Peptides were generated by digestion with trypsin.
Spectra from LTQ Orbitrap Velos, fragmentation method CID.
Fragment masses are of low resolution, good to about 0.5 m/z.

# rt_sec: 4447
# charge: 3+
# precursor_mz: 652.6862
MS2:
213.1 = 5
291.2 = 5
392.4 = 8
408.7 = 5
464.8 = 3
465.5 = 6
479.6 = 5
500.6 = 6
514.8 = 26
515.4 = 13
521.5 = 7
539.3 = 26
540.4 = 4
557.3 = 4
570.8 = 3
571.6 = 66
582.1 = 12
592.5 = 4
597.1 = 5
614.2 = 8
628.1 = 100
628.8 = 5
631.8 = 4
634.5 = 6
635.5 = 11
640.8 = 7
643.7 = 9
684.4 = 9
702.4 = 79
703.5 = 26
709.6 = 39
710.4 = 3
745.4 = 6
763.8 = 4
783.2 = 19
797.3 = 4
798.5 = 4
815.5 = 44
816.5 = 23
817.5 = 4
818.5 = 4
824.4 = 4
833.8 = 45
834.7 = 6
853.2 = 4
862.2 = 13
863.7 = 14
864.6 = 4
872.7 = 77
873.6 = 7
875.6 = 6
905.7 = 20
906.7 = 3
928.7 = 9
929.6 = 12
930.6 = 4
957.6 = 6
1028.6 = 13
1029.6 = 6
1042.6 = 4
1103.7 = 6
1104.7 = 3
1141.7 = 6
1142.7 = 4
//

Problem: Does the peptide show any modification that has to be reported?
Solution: Modifications to report: none.

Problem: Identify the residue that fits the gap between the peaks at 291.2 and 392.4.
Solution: Taking the difference yields 101.2, in agreement with threonine (T), residue mass 101.0.

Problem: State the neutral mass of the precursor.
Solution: In daltons, 1955.037, from (m/z − 1.00728) × 3.

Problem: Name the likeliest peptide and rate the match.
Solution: IVPKDEFGAALLYFTGSK (0.99)

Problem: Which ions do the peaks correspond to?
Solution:
291.2: y3
392.4: y4
500.6: y9^2
514.8: b10^2
539.3: y5
540.4: y5 iso1
571.6: b11^2
582.1: y16^3
628.1: b12^2
684.4: y6-H2O
702.4: y6
703.5: y6 iso1
709.6: b13^2
783.2: b14^2
815.5: y7
816.5: y7 iso1
833.8: b15^2
862.2: b16^2
863.7: y16-H2O^2
872.7: y16^2
905.7: b17^2
928.7: y8
929.6: a9
957.6: b9
1028.6: b10
1029.6: b10 iso1
1141.7: b11
1142.7: b11 iso1

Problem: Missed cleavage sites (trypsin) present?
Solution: It contains 1, located after K4.